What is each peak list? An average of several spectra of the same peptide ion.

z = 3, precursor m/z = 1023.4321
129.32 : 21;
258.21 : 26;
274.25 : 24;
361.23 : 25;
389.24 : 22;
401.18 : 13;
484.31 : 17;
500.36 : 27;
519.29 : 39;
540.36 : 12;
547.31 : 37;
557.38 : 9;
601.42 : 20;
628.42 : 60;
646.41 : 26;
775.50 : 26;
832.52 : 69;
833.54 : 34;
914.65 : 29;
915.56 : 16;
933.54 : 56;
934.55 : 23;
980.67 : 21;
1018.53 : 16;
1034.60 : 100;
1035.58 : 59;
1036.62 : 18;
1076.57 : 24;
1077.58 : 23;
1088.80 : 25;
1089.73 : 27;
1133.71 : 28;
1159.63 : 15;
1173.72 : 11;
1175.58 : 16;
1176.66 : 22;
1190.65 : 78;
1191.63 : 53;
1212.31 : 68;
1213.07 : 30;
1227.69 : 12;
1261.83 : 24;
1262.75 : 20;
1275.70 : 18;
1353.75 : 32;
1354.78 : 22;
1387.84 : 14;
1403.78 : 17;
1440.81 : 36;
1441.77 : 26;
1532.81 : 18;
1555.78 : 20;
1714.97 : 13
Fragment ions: b5^2+ at 274.25 | b4 at 361.23 | b7^2+ at 389.24 | y4 at 500.36 | y15^3+ or a5 at 519.29 | b5 at 547.31 | y6 at 628.42 | b6 at 646.41 | y7 at 775.50 | y8 at 832.52 | y8 13C at 833.54 | y18^2+ at 914.65 | y9 at 933.54 | y9 13C at 934.55 | y10 at 1034.60 | y10 13C at 1035.58 | y11 at 1133.71 | y12-17 at 1173.72 | y12 at 1190.65 | y12 13C at 1191.63 | y23^2+ at 1212.31 | y24^2+ at 1261.83 | y13 at 1353.75 | y14 at 1440.81 | y14 13C at 1441.77 | y15 at 1555.78
Plausible peptides:
1. ASSDWVMDSMMNGTDSYGVTTGFGATSHR: 99%
Mods: none
Matched intensity: 67%
Bonds covered: 16 of 28
Residues the ladder does not order: A1-D4, D8-M11, N12-T14, G24-A25, T26-R29

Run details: Derived from Zea mays. Precursors were fragmented using HCD. MS2 resolution: low (0.5 m/z tolerance).